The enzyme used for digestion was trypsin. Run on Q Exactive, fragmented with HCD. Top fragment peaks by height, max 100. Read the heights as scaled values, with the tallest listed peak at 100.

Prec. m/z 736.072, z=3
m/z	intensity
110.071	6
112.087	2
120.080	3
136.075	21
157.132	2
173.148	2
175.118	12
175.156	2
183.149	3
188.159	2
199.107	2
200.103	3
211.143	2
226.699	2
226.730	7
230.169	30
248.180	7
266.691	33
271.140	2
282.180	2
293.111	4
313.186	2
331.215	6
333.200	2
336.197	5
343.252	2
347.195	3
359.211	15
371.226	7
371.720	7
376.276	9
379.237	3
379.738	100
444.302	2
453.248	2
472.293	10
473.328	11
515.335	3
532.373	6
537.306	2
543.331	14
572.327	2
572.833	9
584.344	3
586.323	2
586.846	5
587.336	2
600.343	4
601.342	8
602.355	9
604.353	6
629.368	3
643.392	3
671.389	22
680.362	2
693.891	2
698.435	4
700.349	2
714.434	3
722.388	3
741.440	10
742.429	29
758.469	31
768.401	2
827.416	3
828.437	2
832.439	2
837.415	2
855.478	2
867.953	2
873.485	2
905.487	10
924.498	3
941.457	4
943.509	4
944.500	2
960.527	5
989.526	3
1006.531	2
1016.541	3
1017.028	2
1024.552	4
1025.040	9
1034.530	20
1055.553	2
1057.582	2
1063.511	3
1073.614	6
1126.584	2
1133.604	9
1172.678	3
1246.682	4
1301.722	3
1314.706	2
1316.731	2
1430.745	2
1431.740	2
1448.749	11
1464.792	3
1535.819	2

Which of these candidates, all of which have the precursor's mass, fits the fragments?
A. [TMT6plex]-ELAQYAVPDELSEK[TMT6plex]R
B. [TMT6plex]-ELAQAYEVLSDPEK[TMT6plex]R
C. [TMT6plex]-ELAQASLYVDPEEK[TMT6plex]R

The answer is B, [TMT6plex]-ELAQAYEVLSDPEK[TMT6plex]R.

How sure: almost certain, 99%
What each peak is: 112.087 -> immonium R-NH3 | 136.075 -> immonium Y | 175.118 -> y1 | 200.103 -> internal AQ | 230.169 -> cleaved tag | 266.691 -> y2²⁺ | 271.140 -> internal AQA | 293.111 -> internal YE | 313.186 -> internal LAQ | 331.215 -> y3²⁺ | 359.211 -> b1 | 371.226 -> y4-NH3²⁺ | 379.738 -> y4²⁺ | 444.302 -> a2 | 472.293 -> b2 | 515.335 -> a3 | 532.373 -> y2 | 537.306 -> y7²⁺ | 543.331 -> b3 | 586.846 -> y8²⁺ | 643.392 -> a4 | 671.389 -> b4 | 714.434 -> a5 | 741.440 -> y4-NH3 | 742.429 -> b5 | 758.469 -> y4 | 768.401 -> y11²⁺ | 832.439 -> y12²⁺ | 855.478 -> y5-H2O | 867.953 -> y13²⁺ | 873.485 -> y5 | 905.487 -> b6 | 924.498 -> y14²⁺ | 943.509 -> y6-NH3 | 944.500 -> y6-NH3+i | 960.527 -> y6 | 1006.531 -> a7 | 1016.541 -> b14²⁺ | 1017.028 -> b14²⁺+i | 1034.530 -> b7 | 1073.614 -> y7 | 1133.604 -> b8 | 1172.678 -> y8 | 1246.682 -> b9 | 1301.722 -> y9 | 1430.745 -> b11-H2O | 1431.740 -> b11-H2O+i | 1448.749 -> b11 | 1464.792 -> y10 | 1535.819 -> y11